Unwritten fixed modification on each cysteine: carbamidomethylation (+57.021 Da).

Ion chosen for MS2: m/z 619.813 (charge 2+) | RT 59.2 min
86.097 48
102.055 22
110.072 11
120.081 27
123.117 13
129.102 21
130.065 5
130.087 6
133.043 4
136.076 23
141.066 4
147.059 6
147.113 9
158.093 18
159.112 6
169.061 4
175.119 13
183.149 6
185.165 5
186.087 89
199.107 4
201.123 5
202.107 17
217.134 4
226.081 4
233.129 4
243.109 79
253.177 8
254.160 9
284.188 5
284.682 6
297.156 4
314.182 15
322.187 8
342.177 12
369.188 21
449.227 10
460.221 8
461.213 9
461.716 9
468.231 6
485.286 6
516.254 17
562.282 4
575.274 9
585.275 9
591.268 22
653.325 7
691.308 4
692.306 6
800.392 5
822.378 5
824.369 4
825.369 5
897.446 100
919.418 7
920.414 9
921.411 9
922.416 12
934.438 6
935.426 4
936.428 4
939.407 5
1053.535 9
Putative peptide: NAGVPFTTEFR
Confidence: 99%
Modified residues: none
Molecular formula: C56H83N15O17
Calculated monoisotopic mass: 1237.6091 Da
Intensity explained: 49%
Bond coverage: 7 of 10
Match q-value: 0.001
From protein: Uncharacterized protein (Esi_0101_0046, D7FGR8)
Position in protein: 219-229
Residues whose order the peaks leave open: N1-A2, T7-E9
Fragment ions:
y7: 897.446
b2: 186.087
b3: 243.109
imm. F: 120.081
imm. E: 102.055
a2: 158.093
a4: 314.182
y1: 175.119
b4: 342.177
y7²⁺: 449.227
y9: 1053.535
y2: 322.187
y5: 653.325
y6: 800.392
b3-NH3: 226.081
b2-NH3: 169.061

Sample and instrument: Sample: Ectocarpus siliculosus. Experimental condition: strain: Ec32; material: histones from isolated nuclei; extract: acid-extracted histones, SDS-PAGE gel band, protease digest. Digestion: trypsin. Precursors were fragmented using HCD; instrument: Q Exactive HF-X.